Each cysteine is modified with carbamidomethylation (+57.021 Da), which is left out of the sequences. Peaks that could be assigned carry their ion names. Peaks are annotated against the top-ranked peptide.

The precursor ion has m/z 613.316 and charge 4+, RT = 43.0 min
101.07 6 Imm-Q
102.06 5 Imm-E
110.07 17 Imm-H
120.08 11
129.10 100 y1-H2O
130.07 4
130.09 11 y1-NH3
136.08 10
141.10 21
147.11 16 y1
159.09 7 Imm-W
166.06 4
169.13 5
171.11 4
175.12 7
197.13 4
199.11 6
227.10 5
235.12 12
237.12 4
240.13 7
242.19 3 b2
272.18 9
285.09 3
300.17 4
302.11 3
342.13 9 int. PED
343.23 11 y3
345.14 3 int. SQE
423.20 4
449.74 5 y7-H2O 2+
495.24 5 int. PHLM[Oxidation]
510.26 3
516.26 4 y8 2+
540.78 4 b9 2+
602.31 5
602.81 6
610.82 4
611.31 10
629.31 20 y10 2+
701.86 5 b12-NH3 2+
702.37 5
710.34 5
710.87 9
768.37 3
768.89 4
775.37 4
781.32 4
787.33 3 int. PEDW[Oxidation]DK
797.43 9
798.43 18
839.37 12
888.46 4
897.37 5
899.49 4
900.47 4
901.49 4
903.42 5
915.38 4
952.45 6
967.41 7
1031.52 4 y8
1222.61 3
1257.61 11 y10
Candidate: IKPHLM[Oxidation]SQELPEDW[Oxidation]DKQPVK
Assignment confidence: 0.35
Other candidates: -
Measured neutral mass: 2449.235 Da

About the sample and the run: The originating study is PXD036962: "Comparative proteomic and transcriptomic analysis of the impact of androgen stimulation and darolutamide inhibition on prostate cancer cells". Biological source: Homo sapiens. Proteolytic enzyme: trypsin. Instrument: Q Exactive Plus, HCD.